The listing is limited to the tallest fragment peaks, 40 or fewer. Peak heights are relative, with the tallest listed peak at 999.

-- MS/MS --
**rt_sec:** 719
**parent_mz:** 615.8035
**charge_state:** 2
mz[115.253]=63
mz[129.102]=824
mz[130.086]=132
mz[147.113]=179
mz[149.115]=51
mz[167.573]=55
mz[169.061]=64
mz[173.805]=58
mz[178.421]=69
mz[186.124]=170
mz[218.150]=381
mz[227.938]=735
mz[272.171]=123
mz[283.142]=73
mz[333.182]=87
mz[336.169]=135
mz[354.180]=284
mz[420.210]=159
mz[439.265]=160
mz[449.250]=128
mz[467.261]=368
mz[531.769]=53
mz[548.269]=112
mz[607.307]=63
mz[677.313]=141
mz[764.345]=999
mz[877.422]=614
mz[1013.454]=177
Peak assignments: 129.102 = y1-H2O; 130.086 = y1-NH3; 147.113 = y1; 169.061 = b2; 186.124 = int(GK); 218.150 = y2; 283.142 = int(D[Dehydrated]GK); 333.182 = y3; 336.169 = b4-H2O; 354.180 = b4; 420.210 = y4; 439.265 = a5; 449.250 = b5-H2O; 467.261 = b5; 531.769 = y10(2+); 548.269 = y5; 677.313 = y6; 764.345 = y7; 877.422 = y8; 1013.454 = b10
Suggested sequence: AD[Dehydrated]GKISEQSDAK (very likely, 90%)
Modified residues: dehydration on D2
Chemical formula: C50H83N15O21
Theoretical neutral mass: 1229.5888 Da
Explained intensity: 81%
Cleavages seen: 9 of 11
From protein: ATP synthase subunit alpha (Atp5a1, G5BL81)
Position in protein: 528-539
Residues the ladder does not order: A1-D2, G3-K4

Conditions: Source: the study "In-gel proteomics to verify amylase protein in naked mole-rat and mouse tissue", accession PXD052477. The study's record names Mus musculus and Heterocephalus glaber. Sample details: extract: in-gel tryptic digest. The digestion used trypsin. Mass spectrometer: Orbitrap Exploris 480. Fragmentation method: HCD.